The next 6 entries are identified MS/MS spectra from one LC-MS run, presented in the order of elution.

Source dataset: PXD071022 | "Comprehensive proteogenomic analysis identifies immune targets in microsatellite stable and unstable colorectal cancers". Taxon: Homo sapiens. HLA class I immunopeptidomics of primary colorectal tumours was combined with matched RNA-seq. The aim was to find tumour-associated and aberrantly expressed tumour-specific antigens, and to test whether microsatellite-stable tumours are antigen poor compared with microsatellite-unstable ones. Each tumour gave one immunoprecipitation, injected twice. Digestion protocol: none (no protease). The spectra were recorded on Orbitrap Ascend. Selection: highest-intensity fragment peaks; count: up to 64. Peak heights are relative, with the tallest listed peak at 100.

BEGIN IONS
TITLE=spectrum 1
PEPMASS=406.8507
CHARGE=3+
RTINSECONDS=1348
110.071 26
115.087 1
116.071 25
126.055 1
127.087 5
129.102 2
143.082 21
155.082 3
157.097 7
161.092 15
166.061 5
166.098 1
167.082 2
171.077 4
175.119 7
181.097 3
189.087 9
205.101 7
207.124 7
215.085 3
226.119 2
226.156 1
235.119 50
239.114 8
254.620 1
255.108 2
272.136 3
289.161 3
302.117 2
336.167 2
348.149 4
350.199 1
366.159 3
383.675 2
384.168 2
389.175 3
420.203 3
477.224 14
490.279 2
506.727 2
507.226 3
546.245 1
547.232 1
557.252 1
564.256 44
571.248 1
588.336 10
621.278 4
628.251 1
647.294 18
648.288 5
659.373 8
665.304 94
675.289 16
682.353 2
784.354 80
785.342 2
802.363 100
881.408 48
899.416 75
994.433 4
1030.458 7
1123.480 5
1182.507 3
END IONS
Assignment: STMPHTSGMNR [99%]
Peaks accounted for:
110.071	immonium H
161.092	a2
171.077	b2-H2O
175.119	y1
189.087	b2
207.124	int. PH-CO
235.119	int. PH
239.114	y4++
272.136	y2-NH3
289.161	y2
302.117	b3-H2O
336.167	int. PHT
366.159	int. MPH
420.203	y3
477.224	y4
506.727	y9-H2O++
507.226	y9-H2O++ M+1
546.245	y5-H2O
547.232	y5-NH3
557.252	y10-H2O++
564.256	y5
647.294	y6-H2O
665.304	y6
784.354	y7-H2O
785.342	y7-NH3
802.363	y7
881.408	y8-H2O
899.416	y8
1030.458	y9

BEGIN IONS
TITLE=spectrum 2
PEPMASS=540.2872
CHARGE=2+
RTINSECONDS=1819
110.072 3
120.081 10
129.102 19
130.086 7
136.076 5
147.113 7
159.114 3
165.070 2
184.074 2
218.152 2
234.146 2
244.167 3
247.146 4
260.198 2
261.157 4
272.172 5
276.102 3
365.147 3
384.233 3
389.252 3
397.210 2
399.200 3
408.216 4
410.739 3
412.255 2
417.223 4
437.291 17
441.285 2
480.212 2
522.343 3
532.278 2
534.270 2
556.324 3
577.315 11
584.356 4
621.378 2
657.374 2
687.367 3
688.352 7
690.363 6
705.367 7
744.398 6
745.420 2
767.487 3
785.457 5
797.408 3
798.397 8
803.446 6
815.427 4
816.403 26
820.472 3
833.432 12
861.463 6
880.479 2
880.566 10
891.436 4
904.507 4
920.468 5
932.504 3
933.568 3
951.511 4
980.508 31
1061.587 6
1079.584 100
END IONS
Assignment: VFQQGMKNK [99%]
Peaks accounted for:
120.081	immonium F
129.102	y1-H2O
130.086	y1-NH3
147.113	y1
247.146	b2
261.157	y2
389.252	y3
417.223	y7++
577.315	y5
688.352	y6-NH3
705.367	y6
816.403	y7-NH3
833.432	y7
980.508	y8

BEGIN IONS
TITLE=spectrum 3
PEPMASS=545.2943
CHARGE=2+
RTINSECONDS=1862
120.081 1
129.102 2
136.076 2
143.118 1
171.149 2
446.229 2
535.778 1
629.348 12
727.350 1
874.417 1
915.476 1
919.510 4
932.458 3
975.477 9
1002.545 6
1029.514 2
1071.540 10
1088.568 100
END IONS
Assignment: VVFDSPRNR [90%]
Peaks accounted for:
120.081	immonium F
171.149	a2
446.229	y7++
629.348	y5
727.350	y6-NH3
874.417	y7-NH3
915.476	b8

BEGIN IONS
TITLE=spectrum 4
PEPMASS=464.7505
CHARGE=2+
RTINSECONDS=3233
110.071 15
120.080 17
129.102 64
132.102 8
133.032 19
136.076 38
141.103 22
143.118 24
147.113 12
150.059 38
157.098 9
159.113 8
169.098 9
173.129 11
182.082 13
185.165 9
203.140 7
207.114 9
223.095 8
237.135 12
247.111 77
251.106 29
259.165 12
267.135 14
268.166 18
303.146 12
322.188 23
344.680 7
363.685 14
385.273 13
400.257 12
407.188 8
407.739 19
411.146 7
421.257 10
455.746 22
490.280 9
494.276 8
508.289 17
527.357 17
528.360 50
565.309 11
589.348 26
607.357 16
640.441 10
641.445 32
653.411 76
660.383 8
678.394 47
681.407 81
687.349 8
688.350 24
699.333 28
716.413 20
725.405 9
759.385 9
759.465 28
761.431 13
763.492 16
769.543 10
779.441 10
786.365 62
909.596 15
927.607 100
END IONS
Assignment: LAHVSVATM [99%]
Peaks accounted for:
110.071	immonium H
150.059	y1
251.106	y2
322.188	b3
363.685	y7-H2O++
421.257	b4
455.746	parent-H2O++
490.280	b5-H2O
508.289	b5
589.348	b6-H2O
607.357	b6
660.383	b7-H2O
678.394	b7
761.431	b8-H2O
779.441	b8

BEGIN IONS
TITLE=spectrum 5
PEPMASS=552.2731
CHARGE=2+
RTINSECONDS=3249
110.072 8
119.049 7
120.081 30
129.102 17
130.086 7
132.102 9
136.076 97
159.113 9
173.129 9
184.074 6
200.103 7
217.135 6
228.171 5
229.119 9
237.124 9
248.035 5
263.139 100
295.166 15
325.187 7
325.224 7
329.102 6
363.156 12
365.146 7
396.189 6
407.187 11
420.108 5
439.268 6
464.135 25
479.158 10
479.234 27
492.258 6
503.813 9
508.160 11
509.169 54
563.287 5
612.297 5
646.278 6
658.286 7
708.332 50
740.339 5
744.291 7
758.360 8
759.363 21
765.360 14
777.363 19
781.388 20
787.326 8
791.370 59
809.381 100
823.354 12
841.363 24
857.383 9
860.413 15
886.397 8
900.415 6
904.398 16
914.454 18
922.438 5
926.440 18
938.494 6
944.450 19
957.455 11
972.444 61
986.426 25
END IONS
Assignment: RAYTSETYL [98%]
Peaks accounted for:
132.102	y1
136.076	immonium Y
295.166	y2
396.189	b7-H2O++
492.258	b4
708.332	b6
781.388	a7
791.370	b7-H2O
809.381	b7
944.450	a8
972.444	b8

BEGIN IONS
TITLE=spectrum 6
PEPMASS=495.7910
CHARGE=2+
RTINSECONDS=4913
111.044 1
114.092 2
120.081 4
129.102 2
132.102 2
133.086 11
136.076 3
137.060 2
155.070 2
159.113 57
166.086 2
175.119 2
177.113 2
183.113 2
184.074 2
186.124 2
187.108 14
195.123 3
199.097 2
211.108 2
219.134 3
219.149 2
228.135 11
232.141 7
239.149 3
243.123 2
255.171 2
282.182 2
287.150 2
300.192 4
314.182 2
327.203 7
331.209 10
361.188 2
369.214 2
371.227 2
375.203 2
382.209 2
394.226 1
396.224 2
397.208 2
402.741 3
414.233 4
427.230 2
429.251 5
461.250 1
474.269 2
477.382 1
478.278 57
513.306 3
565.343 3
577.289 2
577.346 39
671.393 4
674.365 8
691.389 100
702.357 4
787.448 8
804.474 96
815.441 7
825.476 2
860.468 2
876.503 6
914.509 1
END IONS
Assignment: SVINVFVGR [99%]
Peaks accounted for:
120.081	immonium F
159.113	a2
175.119	y1
187.108	b2
228.135	int. IN
232.141	y2
282.182	b3-H2O
300.192	b3
314.182	y3-NH3
327.203	int. VIN
331.209	y3
361.188	int. NVF
394.226	y7-NH3++
396.224	b4-H2O
397.208	b4-NH3
402.741	y7++
414.233	b4
461.250	y4-NH3
474.269	int. INVF
478.278	y4
513.306	b5
577.346	y5
674.365	y6-NH3
691.389	y6
787.448	y7-NH3
804.474	y7